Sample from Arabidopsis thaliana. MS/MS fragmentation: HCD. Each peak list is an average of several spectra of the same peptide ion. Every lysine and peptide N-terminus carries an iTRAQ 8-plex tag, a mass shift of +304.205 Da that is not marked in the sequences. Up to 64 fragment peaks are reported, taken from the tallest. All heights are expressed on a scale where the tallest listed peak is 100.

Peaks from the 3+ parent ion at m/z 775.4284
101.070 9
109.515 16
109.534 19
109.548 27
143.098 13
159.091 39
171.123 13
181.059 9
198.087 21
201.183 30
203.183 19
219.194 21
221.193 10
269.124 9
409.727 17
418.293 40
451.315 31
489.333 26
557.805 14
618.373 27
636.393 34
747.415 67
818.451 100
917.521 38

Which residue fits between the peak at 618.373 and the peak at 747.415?
Subtraction gives 129.042, which matches the residue mass of glutamate (E) (129.043).

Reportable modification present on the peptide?
No, none to report.

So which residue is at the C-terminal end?
Lysine, symbol K.

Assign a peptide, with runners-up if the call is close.
1. LAEEAVQSAVEAWGQK (firm)

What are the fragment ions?
Imm-Q at 101.07, Imm-W at 159.09, b1 at 418.29, y1 at 451.32, b2 at 489.33, b3 at 618.37, y3 at 636.39, b4 at 747.42, b5 at 818.45, b6 at 917.52

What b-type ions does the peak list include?
b1, b2, b3, b4, b5 and b6.